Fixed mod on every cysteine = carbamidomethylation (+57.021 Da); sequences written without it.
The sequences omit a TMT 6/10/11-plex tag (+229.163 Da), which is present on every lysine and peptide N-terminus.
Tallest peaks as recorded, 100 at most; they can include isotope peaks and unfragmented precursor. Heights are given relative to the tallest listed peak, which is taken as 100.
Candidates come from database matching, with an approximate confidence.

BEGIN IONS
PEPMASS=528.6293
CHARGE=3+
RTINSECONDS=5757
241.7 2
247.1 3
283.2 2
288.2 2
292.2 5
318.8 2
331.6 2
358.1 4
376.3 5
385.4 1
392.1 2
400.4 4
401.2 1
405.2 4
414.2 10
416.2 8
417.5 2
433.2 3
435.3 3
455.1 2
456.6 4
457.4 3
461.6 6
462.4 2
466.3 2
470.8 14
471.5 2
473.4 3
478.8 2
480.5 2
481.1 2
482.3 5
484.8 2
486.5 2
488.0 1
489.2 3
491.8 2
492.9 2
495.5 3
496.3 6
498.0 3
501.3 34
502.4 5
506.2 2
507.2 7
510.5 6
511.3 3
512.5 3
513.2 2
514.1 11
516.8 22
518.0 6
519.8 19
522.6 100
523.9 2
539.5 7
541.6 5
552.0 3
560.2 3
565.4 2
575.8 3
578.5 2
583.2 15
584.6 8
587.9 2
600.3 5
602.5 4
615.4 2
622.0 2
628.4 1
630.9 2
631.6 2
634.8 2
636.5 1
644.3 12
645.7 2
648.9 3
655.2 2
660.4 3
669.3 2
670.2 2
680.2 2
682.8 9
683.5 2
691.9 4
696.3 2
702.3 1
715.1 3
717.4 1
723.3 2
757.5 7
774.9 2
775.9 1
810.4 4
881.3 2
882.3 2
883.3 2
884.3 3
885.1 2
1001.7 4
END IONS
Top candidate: DHTPFLLDQIR
Conf.: 95%
Runners-up: none in contention
PTMs: only the fixed ones
Elemental formula: C69[13C]4H115N18[15N]O20
Matched intensity: 41%
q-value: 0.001
Source protein: Type-4 uracil-DNA glycosylase (PAPYR_8726, A0ABQ8UA58)
Position in protein: 165-175
Organism: Paratrimastix pyriformis
Measured neutral mass: 1582.866 Da
Peak annotations: y3 at 416.2, y5 at 644.3, y6 at 757.5, y8++ at 501.3, y9++ at 552.0, b2 at 482.3, b3 at 583.2, b6++ at 470.8, b9++ at 648.9, b5++ or y10+++ at 414.2, parent-H2O+++ at 522.6

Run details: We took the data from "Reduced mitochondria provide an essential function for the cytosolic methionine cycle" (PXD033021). Sample from Paratrimastix pyriformis. The digest was prepared with trypsin. Precursors were fragmented using CID; instrument: Orbitrap Fusion. Low-resolution MS/MS; allow 0.5 m/z on fragment masses.